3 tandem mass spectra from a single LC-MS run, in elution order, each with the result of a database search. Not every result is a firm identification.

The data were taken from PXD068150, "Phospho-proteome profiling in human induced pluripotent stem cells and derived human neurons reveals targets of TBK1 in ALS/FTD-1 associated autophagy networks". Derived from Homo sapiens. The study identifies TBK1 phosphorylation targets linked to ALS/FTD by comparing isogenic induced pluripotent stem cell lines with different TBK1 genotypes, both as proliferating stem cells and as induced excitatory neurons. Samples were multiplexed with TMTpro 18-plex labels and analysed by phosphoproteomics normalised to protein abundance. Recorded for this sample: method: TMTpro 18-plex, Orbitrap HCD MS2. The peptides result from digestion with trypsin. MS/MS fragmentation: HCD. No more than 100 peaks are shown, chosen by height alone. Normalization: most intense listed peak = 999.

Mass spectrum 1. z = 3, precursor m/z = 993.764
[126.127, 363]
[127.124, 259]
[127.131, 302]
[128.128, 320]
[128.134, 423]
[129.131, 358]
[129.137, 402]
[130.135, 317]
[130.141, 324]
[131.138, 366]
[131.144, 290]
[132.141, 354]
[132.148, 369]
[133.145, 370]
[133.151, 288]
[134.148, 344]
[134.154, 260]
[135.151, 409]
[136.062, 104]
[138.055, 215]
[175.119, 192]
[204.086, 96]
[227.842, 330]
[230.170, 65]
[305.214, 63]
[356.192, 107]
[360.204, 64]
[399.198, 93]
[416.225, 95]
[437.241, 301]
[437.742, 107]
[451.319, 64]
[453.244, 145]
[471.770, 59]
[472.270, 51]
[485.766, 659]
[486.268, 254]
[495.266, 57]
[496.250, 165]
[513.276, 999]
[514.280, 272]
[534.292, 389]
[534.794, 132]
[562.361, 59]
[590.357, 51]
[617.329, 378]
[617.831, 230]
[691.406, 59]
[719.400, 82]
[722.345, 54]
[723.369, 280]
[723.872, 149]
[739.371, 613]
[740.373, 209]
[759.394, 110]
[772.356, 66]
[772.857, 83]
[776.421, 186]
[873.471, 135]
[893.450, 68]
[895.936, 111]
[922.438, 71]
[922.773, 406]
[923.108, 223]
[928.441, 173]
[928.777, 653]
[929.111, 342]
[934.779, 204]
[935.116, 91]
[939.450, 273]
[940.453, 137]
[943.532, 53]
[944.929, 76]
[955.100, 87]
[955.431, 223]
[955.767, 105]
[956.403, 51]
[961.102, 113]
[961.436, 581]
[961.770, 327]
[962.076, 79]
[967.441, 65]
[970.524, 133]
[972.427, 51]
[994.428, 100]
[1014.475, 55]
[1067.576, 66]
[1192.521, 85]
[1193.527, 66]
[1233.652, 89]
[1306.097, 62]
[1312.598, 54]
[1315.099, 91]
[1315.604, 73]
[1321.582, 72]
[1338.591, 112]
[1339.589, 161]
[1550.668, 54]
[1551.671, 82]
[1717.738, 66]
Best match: [TMTpro]-REEGPPPPS[Phospho]PDGASS[Phospho]DAEPEPPSGR
How sure: 75%
Next best: [TMTpro]-REEGPPPPS[Phospho]PDGAS[Phospho]SDAEPEPPSGR, 20%
Localization is not certain.
Interpreted peaks for the first candidate: 175.12 y1, 416.23 y4, 513.28 y5, 739.37 y7, 939.45 y9, 590.36 b2, 719.40 b3, 360.20 b3++, 776.42 b4, 873.47 b5, 437.24 b5++, 970.52 b6, 485.77 b6++, 1067.58 b7, 534.29 b7++, 772.36 b11++, 399.20 y4-NH3, 495.27 y5-H2O, 496.25 y5-NH3, 722.35 y7-NH3, 1338.59 y14-H3PO4, 1550.67 y16-H3PO4, 759.39 b4-NH3, 1233.65 b9-H3PO4, 617.33 b9-H3PO4++, 723.37 b11-H3PO4++, 562.36 a2, 691.41 a3, 961.10 precursor-H3PO4+++, 305.21 tag ion, 126.13 reporter, 127.12 reporter, 127.13 reporter, 128.13 reporter, 128.13 reporter, 129.13 reporter, 129.14 reporter, 130.14 reporter, 130.14 reporter, 131.14 reporter, 131.14 reporter, 132.14 reporter, 132.15 reporter, 133.15 reporter, 133.15 reporter, 134.15 reporter, 134.15 reporter, 135.15 reporter, 437.74 b5++ isotope, 486.27 b6++ isotope, 514.28 y5 isotope, 534.79 b7++ isotope, 617.83 b9-H3PO4++ isotope, 723.87 b11-H3PO4++ isotope, 740.37 y7 isotope, 772.86 b11++ isotope, 940.45 y9 isotope, 1339.59 y14-H3PO4 isotope, 1551.67 y16-H3PO4 isotope

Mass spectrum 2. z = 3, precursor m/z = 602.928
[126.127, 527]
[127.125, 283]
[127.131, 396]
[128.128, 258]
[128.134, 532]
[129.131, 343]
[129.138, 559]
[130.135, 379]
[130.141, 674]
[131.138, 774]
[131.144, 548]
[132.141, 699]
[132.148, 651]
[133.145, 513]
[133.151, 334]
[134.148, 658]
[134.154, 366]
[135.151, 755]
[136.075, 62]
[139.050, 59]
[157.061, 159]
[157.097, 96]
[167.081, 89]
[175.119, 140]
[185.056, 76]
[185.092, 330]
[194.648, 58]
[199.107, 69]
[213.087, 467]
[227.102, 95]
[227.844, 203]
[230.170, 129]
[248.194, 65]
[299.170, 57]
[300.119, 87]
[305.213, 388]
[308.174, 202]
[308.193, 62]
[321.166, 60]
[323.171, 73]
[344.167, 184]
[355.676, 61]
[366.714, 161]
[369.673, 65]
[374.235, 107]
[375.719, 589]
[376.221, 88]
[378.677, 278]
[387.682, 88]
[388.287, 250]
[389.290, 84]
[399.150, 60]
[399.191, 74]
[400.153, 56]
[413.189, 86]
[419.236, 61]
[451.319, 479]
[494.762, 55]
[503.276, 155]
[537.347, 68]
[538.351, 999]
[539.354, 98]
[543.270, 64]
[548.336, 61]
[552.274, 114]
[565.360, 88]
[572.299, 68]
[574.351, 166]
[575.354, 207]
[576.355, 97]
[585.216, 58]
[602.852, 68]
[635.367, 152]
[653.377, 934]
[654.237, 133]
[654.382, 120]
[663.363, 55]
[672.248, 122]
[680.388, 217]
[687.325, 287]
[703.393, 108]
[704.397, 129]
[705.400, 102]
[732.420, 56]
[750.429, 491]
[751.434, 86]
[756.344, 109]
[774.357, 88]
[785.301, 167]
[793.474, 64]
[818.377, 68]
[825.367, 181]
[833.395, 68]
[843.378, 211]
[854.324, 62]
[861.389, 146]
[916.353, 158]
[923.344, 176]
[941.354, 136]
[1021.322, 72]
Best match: [TMTpro]-S[Phospho]ES[Phospho]DSSPDSK[TMTpro]
How sure: 98%
Modified residues: a TMTpro tag on the N-terminus, phosphorylation on S1, phosphorylation on S3 and a TMTpro tag on K10
Matched intensity: 65%
Bonds covered: 5 of 9
Interpreted peaks: 451.32 y1, 538.35 y2, 653.38 y3, 750.43 y4, 375.72 y4++, 419.24 y5++, 635.37 y3-H2O, 732.42 y4-H2O, 366.71 y4-H2O++, 503.28 b2-H3PO4, 785.30 b4-H3PO4, 300.12 internal-SPD, 305.21 tag ion, 126.13 reporter, 127.13 reporter, 127.13 reporter, 128.13 reporter, 128.13 reporter, 129.13 reporter, 129.14 reporter, 130.14 reporter, 130.14 reporter, 131.14 reporter, 131.14 reporter, 132.14 reporter, 132.15 reporter, 133.15 reporter, 133.15 reporter, 134.15 reporter, 134.15 reporter, 135.15 reporter, 376.22 y4++ isotope, 539.35 y2 isotope, 654.38 y3 isotope, 751.43 y4 isotope

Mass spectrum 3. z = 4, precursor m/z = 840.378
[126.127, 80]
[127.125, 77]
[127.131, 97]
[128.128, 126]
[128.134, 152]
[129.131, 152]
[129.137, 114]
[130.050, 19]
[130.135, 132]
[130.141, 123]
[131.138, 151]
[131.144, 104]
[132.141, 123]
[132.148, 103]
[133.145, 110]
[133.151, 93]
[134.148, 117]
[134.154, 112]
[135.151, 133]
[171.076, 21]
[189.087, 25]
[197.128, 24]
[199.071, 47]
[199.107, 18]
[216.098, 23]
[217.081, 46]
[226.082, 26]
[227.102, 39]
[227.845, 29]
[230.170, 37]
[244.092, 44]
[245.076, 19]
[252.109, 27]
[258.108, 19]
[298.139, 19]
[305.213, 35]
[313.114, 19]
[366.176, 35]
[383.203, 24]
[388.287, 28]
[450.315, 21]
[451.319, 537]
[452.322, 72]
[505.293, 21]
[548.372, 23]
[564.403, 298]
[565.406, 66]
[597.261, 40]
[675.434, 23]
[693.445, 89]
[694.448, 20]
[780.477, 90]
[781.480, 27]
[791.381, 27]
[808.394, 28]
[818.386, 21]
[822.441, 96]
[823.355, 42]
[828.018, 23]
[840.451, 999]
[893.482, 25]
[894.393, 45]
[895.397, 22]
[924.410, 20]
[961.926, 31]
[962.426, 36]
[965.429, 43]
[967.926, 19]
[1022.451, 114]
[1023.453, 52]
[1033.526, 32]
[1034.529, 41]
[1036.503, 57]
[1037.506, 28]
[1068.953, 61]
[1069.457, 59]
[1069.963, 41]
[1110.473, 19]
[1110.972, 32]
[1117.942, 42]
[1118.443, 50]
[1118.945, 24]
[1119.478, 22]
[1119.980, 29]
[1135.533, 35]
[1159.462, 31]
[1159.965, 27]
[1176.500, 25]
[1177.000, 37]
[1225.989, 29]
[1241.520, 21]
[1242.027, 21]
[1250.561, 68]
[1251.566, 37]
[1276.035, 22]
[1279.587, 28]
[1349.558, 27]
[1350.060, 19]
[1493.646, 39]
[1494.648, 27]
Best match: [Acetyl]-GDPERPEAAGLDQDERS[Phospho]SSDTNESEIK[TMTpro]
How sure: 95%
Modified residues: acetylation on the N-terminus, phosphorylation on S17 and a TMTpro tag on K27
Matched intensity: 70%
Bonds covered: 13 of 26
Interpreted peaks: 451.32 y1, 564.40 y2, 693.45 y3, 780.48 y4, 597.26 b5, 823.36 b7, 894.39 b8, 965.43 b9, 1022.45 b10, 1135.53 b11, 1250.56 b12, 1493.65 b14, 1117.94 b20++, 675.43 y3-H2O, 924.41 b17-H3PO4++, 967.93 b18-H3PO4++, 1068.95 b20-H3PO4++, 1119.48 b21-H3PO4++, 1159.46 b21-H2O++, 1176.50 b22-H3PO4++, 189.09 internal-DT-CO, 199.07 internal-DT-H2O, 199.11 internal-PE-CO, 216.10 internal-TN, 217.08 internal-DT, 227.10 internal-PE, 244.09 internal-DQ, 245.08 internal-DE, 298.14 internal-PEA, 383.20 internal-PER, 305.21 tag ion, 126.13 reporter, 127.13 reporter, 127.13 reporter, 128.13 reporter, 128.13 reporter, 129.13 reporter, 129.14 reporter, 130.14 reporter, 130.14 reporter, 131.14 reporter, 131.14 reporter, 132.14 reporter, 132.15 reporter, 133.15 reporter, 133.15 reporter, 134.15 reporter, 134.15 reporter, 135.15 reporter, 452.32 y1 isotope, 565.41 y2 isotope, 694.45 y3 isotope, 781.48 y4 isotope, 895.40 b8 isotope, 1023.45 b10 isotope, 1069.46 b20-H3PO4++ isotope, 1069.96 b20-H3PO4++ 2nd isotope, 1118.44 b20++ isotope, 1118.95 b20++ 2nd isotope, 1119.98 b21-H3PO4++ isotope, 1159.97 b21-H2O++ isotope, 1177.00 b22-H3PO4++ isotope, 1251.57 b12 isotope, 1494.65 b14 isotope